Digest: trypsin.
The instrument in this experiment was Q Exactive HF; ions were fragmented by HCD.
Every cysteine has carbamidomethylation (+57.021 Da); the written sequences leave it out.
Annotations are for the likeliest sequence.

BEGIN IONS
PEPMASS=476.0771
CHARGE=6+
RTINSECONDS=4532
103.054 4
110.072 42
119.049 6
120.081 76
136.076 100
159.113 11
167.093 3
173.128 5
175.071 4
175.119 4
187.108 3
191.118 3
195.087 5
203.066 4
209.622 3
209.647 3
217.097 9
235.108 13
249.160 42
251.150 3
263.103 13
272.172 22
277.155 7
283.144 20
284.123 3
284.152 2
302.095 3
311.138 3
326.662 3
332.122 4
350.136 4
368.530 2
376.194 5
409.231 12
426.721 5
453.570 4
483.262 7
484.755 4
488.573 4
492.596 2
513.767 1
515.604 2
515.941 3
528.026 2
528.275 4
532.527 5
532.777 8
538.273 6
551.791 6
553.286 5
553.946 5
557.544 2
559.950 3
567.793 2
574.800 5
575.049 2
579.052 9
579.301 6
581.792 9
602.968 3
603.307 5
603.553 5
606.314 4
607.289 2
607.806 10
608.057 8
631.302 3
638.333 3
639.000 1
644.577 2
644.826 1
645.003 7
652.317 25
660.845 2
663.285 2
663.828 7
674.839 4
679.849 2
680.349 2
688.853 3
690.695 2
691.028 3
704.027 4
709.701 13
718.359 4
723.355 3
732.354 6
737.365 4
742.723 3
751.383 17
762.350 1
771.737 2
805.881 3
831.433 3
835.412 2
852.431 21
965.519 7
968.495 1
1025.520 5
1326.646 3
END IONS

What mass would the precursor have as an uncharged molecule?
2850.419 Da, where the mass equals 6 times (m/z − 1.00728).

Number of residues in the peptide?
It has 24 residues.

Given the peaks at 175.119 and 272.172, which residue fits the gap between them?
For a gap of 97.053, the match is proline (P), with residue mass 97.053.

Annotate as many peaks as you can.
immonium Y at 136.076 | immonium F at 120.081 | immonium H at 110.072 | a(2) at 249.160 | y(5) at 652.317 | y(2) at 272.172 | y(7) at 852.431 | internal YF-CO at 283.144 | y(6) at 751.383 | internal FD at 263.103 | y(18)+++ at 709.701 | internal FD-CO at 235.108 | y(3) at 409.231 | internal SV-CO at 159.113 | y(16)+++ at 645.003 | y(8) at 965.519 | y(8)++ at 483.262 | b(2) at 277.155 | y(4) at 538.273 | y(9)++ at 551.791 | y(7)++ at 426.721 | internal GH at 195.087 | y(6)++ at 376.194 | y(1) at 175.119 | internal FDS-H2O at 332.122 | internal FDS at 350.136 | internal DS-CO at 175.071 | internal DS at 203.066 | y(5)++ at 326.662 | y(17)+++ iso1 at 691.028 | internal LH at 251.150 | internal GH-CO at 167.093 | y(19)+++ at 742.723 | internal SV at 187.108 | internal YF at 311.138 | y(20)+++ at 771.737 | y(7)-NH3 at 835.412 | y(17)+++ at 690.695

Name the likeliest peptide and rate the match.
1. LYFDSVGHYSRPDVLHLTVNEHPR, probability 99%

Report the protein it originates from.
Nitrilase 1 (NIT1, P32961), residues 305 to 328; it is shared, with other genes numbering 1.

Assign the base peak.
The peak at m/z 136.076 belongs to immonium Y, i.e. the immonium ion of tyrosine.

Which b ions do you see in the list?
b2.